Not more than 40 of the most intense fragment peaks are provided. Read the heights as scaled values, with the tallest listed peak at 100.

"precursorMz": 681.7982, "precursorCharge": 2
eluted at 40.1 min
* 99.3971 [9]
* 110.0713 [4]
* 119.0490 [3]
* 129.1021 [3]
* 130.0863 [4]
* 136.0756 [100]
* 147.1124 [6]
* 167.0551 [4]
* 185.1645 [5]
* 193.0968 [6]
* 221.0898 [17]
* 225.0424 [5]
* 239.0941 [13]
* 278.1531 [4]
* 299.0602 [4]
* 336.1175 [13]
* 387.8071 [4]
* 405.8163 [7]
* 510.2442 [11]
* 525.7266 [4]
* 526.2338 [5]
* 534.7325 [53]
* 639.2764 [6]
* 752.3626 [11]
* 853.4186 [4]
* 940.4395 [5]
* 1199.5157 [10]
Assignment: YGDSSTLETMMK, probability 99%
Modified residues: none
Molecular formula: C56H91N13O22S2
Precursor error: -1.8 ppm
Matched intensity: 63%
From protein: Aminopeptidase (XELAEV_18043197mg, A0A974BW98)
Location: 788-799
Observed mass: 1361.582 Da
Order not fixed by the main ion series: T9-M10
Interpreted peaks:
* 99.3971 [9] unassigned
* 110.0713 [4] unassigned
* 119.0490 [3] unassigned
* 129.1021 [3] y1-H2O
* 130.0863 [4] y1-NH3
* 136.0756 [100] Y immonium
* 147.1124 [6] y1
* 167.0551 [4] unassigned
* 185.1645 [5] unassigned
* 193.0968 [6] a2
* 221.0898 [17] b2
* 225.0424 [5] unassigned
* 239.0941 [13] unassigned
* 278.1531 [4] y2
* 299.0602 [4] unassigned
* 336.1175 [13] b3
* 387.8071 [4] unassigned
* 405.8163 [7] unassigned
* 510.2442 [11] y4
* 525.7266 [4] unassigned
* 526.2338 [5] unassigned
* 534.7325 [53] unassigned
* 639.2764 [6] y5
* 752.3626 [11] y6
* 853.4186 [4] y7
* 940.4395 [5] y8
* 1199.5157 [10] y11

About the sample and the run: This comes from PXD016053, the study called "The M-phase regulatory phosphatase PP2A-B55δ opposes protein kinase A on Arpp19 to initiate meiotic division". The sample derives from Xenopus laevis. Proteins were subjected to digestion with trypsin. MS used: Q Exactive Plus.